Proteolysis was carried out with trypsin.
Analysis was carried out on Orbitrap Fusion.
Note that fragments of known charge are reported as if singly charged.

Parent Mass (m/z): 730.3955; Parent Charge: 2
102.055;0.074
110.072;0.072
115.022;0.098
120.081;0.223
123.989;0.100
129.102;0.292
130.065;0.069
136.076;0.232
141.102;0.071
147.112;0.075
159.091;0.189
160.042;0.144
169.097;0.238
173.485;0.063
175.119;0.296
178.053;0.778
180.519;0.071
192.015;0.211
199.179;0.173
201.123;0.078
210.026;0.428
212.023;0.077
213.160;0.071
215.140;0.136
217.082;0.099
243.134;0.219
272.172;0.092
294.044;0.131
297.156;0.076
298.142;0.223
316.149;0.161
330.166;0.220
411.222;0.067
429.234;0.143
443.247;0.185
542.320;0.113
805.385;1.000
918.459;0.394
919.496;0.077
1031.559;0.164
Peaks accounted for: 175.119 is y1 +R; 805.385 is y7; 918.459 is y8 +I; 1031.559 is y9 +I; 316.149 is b3 +VSE; 429.234 is b4 +L; 542.320 is b5 +I; 169.097 is b2-H2O; 298.142 is b3-H2O; 411.222 is b4-H2O; 330.166 is internal SEL; 443.247 is internal SELI; 102.055 is immonium E
Peptide call: VSELIIPTMETAR, 90%
Modified residues: none
Cleavages seen: 5 of 12
Precursor neutral mass: 1458.776 Da
Order not fixed by the main ion series: V1-E3, P7-A12